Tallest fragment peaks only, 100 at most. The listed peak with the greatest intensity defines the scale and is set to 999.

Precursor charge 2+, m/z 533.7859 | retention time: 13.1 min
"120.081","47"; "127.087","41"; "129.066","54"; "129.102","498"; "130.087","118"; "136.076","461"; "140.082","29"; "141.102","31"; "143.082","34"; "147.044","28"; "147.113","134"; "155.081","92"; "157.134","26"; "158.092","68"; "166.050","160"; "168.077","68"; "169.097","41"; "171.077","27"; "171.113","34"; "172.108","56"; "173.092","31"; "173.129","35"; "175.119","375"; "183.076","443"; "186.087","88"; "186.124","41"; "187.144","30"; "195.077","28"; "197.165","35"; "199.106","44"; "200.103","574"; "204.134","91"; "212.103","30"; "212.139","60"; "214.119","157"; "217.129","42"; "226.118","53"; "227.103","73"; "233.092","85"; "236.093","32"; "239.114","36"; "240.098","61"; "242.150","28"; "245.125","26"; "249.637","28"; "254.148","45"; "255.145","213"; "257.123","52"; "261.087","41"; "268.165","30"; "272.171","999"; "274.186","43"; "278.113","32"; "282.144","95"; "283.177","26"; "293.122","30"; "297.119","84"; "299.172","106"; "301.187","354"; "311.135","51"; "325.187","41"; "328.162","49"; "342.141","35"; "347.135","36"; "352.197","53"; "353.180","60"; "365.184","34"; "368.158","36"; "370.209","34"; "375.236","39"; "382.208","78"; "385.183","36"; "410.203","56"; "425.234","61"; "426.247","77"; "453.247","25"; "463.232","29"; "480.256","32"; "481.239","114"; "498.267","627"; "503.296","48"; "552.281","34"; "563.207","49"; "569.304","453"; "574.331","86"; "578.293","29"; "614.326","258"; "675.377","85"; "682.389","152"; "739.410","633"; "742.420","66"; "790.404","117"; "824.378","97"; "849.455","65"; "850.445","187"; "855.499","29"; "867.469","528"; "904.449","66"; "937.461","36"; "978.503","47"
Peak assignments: y1 +R at 175.119; y2 +P at 272.171; y6 at 682.389; y7 +G at 739.410; y7^2 at 370.209; y8 +Q at 867.469; b2 +AQ at 200.103; b3 +Q at 328.162; b4 +G at 385.183; b5 +L at 498.267; b6 +A at 569.304; y1-NH3 at 158.092; y2-NH3 at 255.145; y8-H2O at 849.455; y8-NH3 at 850.445; y8-H2O^2 at 425.234; y9-NH3 at 978.503; b2-NH3 at 183.076; b3-NH3 at 311.135; b4-NH3 at 368.158; b5-H2O at 480.256; b5-NH3 at 481.239; b6-NH3 at 552.281; a2 at 172.108; internal-AP-CO at 141.102; internal-AP at 169.097; internal-GL at 171.113; internal-QG at 186.087; internal-PE-CO at 199.106; internal-PE at 227.103; internal-GLA at 242.150; internal-QQ at 257.123; internal-QGL at 299.172
Interpretation: AQQGLAPEPR
Reliability: very high, 99%
Competing matches: none
PTMs: none
Chemical formula: C45H75N15O15
Monoisotopic mass: 1065.5567 Da
Share of listed intensity explained: 56%
From protein: NEDD4-binding protein 3 (N4bp3, Q8C7U1)
Location: 332-341
Species: Mus musculus
Apparently also in the isolation window: YNDTAQSLR (2+, m/z 534.26): b2 at 278.113; y3 at 375.236; y4 at 503.296; y5 at 574.331; y6 at 675.377; y7 at 790.404; y8 at 904.449

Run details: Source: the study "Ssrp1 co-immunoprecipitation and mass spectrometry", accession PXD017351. The sample was prepared from Mus musculus. Recorded for this sample: strain: E14 embryonic stem cells; material: cells; treatment: control: 3HA tag only (empty pCAG-3HA); extract: anti-HA immunoprecipitation. Protease for the digest: trypsin. MS/MS on Q Exactive, fragmentation by HCD.